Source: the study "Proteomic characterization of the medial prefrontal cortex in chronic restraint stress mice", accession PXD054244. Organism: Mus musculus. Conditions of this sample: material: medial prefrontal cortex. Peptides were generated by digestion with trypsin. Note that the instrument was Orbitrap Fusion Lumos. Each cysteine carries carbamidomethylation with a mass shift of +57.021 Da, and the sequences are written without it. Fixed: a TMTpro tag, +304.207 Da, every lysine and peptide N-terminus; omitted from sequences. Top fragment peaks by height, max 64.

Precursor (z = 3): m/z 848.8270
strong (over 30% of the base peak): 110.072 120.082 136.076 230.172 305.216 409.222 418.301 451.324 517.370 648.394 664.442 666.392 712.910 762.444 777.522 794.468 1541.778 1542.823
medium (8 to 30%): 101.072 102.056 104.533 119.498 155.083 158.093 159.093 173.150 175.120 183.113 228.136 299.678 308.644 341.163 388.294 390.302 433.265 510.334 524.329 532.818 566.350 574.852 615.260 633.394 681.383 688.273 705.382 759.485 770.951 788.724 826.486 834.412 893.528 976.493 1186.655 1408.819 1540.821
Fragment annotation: 451.32 -> y1; 566.35 -> y2; 681.38 -> y3; 794.47 -> y4; 893.53 -> y5; 524.33 -> b3(2+); 574.85 -> b4(2+); 648.39 -> b5(2+); 712.91 -> b6(2+); 762.44 -> b7(2+); 826.49 -> b8(2+); 101.07 -> imm(Q); 102.06 -> imm(E); 120.08 -> imm(F); 136.08 -> imm(Y); 305.22 -> tag ion
Putative IDs:
1. KYFTFEVQVLDDK	very strong
Mods: only the fixed ones
Elemental formula: C101[13C]21H189N19[15N]6O32
Error: +5.3 ppm
Matched intensity: 36%
Bond coverage: 10 of 12
Protein's organism: Mus musculus
Stretches of unproven order: K1-F3